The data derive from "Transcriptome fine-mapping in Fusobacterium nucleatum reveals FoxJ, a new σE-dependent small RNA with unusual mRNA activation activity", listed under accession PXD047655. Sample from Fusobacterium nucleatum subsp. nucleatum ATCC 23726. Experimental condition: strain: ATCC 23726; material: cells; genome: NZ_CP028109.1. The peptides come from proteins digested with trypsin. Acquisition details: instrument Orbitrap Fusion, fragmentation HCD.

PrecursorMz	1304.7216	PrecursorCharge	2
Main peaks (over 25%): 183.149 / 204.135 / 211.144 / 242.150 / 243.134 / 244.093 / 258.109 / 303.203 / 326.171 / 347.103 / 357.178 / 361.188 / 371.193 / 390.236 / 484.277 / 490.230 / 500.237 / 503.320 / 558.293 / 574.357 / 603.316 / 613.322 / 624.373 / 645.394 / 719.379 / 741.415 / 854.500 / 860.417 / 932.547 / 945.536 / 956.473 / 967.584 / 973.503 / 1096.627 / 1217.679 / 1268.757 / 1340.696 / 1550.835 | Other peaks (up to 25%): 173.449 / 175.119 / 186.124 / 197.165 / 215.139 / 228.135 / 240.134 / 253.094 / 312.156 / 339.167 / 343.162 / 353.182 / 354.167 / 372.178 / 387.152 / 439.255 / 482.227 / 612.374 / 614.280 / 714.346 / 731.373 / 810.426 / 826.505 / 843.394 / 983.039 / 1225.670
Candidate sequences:
#1 KLLQEEILEEDPLISNVAAISVGK	99%
PTMs: none; Calculated monoisotopic mass: 2607.4371 Da; Error: -3.2 ppm; Precursor neutral mass: 2607.429 Da
Peak identities:
- 204.135: y2
- 303.203: y3
- 390.236: y4
- 503.320: y5
- 574.357: y6
- 645.394: y7
- 945.536: y10
- 1268.757: y13
- 612.374: b5
- 741.415: b6
- 854.500: b7
- 967.584: b8
- 1096.627: b9
- 1225.670: b10
- 1340.696: b11
- 719.379: b12 2+
- 1550.835: b13
- 186.124: y2-H2O
- 826.505: a7
- 242.150: int VAA
- 326.171: int DPL
- 353.182: int LQE-H2O
- 354.167: int EEI-H2O
- 371.193: int LQE
- 372.178: int EEI
- 387.152: int QEE
- 439.255: int DPLI
- 484.277: int LLQE
- 500.237: int LQEE
- 624.373: int PLISNV